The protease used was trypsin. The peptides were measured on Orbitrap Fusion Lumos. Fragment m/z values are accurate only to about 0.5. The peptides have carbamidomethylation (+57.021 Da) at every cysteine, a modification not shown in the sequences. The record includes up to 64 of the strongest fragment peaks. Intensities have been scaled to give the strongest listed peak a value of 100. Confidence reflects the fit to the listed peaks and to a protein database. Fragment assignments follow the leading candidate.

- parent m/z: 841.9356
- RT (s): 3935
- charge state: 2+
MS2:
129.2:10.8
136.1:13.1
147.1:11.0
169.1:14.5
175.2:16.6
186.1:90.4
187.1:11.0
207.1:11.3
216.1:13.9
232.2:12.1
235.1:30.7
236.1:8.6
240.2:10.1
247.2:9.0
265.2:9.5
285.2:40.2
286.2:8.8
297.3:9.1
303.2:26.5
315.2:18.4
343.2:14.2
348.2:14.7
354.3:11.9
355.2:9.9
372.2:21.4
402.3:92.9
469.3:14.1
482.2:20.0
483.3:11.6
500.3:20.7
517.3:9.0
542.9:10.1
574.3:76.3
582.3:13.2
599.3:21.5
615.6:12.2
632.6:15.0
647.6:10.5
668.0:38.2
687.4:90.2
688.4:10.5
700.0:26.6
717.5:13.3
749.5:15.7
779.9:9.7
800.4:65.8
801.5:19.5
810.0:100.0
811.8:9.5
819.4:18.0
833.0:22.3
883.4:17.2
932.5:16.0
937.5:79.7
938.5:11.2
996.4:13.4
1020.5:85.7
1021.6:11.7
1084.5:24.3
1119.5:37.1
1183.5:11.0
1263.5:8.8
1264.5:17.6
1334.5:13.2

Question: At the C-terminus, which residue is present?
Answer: Arginine (R).

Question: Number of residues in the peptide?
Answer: Number of residues: 16.

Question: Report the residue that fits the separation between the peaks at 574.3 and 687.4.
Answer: The match is leucine or isoleucine (L/I): gap 113.1, residue mass 113.1.

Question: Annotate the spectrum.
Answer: b2-17 = 169.1; y1 = 175.2; b2 = 186.1; y2 = 232.2; b3 = 285.2; y3 = 303.2; b4 = 372.2; y4 = 402.3; y9^2+ = 469.3; b5-18 = 482.2; b5 = 500.3; y5 = 517.3; y10^2+ = 542.9; y6 = 574.3; b6-17 = 582.3; b6 = 599.3; y7 = 687.4; y7 M+1 = 688.4; y13^2+ = 700.0; y14^2+ = 749.5; y8 = 800.4; y8 M+1 = 801.5; p-18^2+ = 833.0; b8 = 883.4; y9 = 937.5; y9 M+1 = 938.5; b9 = 996.4; y10 = 1084.5; y11 = 1183.5

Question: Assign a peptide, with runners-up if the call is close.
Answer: ANVSQVM(ox)HIIGDVAGR
Estimated probability: 99%

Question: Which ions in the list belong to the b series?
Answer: b2, b3, b4, b5, b6, b8 and b9.